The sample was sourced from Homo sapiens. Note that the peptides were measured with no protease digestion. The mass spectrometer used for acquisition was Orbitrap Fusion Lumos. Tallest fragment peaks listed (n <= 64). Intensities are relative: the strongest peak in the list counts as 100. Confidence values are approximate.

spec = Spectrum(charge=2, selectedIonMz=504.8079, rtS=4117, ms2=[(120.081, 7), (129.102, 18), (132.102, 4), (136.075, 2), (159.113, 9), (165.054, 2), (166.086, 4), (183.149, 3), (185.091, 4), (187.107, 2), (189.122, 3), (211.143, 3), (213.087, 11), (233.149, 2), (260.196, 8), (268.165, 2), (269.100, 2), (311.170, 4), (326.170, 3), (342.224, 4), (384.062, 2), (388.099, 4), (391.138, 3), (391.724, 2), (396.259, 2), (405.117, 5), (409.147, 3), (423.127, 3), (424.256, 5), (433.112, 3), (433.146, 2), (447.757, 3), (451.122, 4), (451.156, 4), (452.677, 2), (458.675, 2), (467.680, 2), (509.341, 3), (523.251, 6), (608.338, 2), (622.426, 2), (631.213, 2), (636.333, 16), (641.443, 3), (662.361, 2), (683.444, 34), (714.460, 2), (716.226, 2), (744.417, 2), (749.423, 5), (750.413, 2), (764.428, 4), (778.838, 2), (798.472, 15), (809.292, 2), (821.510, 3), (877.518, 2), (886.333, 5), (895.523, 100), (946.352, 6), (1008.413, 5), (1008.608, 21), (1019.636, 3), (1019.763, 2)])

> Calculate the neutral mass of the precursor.
Result 1007.601 Da; calc: (m/z − 1.00728) × 2.

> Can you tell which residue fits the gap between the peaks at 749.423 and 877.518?
Subtraction gives 128.095, which matches the residue mass of lysine (K) (128.095).

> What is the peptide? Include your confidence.
IPDPNVIKL - 99%

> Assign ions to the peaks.
895.523 is y8+ | 683.444 is y6+ | 1008.608 is p+ | 636.333 is b6+ | 798.472 is y7+ | 213.087 is int(PD) | 260.196 is y2+ | 523.251 is int(PDPNV) | 749.423 is b7+ | 424.256 is int(PNVI) | 311.170 is int(PNV) | 342.224 is y6++ | 185.091 is int(PD-CO) | 132.102 is y1+ | 211.143 is b2+ | 326.170 is b3+ | 183.149 is a2+ | 608.338 is a6+ | 877.518 is b8+

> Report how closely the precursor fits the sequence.
The theoretical value, m/z 504.8080, yields a relative error of -0.3 ppm.